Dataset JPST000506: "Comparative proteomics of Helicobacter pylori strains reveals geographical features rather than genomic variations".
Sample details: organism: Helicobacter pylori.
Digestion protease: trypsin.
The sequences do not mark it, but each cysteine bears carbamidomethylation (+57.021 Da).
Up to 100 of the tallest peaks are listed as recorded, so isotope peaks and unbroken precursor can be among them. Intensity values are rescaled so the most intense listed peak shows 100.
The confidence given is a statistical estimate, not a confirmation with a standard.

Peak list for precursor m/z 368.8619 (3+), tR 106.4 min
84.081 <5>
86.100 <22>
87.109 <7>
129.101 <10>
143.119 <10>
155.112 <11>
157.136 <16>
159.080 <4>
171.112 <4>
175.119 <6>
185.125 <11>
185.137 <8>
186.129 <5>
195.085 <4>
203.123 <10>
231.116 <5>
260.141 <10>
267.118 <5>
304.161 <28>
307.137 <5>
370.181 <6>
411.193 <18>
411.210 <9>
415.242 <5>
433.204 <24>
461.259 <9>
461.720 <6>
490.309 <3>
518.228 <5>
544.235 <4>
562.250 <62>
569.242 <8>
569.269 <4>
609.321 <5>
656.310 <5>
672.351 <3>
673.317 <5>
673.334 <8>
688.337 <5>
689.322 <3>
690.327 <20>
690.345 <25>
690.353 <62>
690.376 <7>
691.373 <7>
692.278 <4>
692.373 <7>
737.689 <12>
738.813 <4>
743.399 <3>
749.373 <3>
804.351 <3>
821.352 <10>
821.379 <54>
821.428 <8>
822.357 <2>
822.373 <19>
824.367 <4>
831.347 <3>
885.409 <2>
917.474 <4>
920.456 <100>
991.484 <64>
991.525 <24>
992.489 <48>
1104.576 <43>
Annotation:
175.119 → y(1) +R
304.161 → y(2) +E
433.204 → y(3) +E
562.250 → y(4) +E
690.345 → y(5) +K
821.379 → y(6) +M
411.193 → y(6) 2+
920.456 → y(7) +V
991.484 → y(8) +A
415.242 → b(4)
544.235 → y(4)-H2O
673.317 → y(5)-NH3
804.351 → y(6)-NH3
157.136 → a(2)
1104.576 → precursor
143.119 → int(AV-CO)
171.112 → int(AV)
203.123 → int(VM-CO)
231.116 → int(VM)
260.141 → int(MK)
518.228 → int(MKEE)
84.081 → Imm-K-NH3
992.489 → y(8) isotope
Leading candidate: LAVMKEEER [99%]
Theoretical neutral mass: 1103.5645 Da | Share of listed intensity explained: 60% | Precursor neutral mass: 1103.564 Da | Stretches of unproven order: none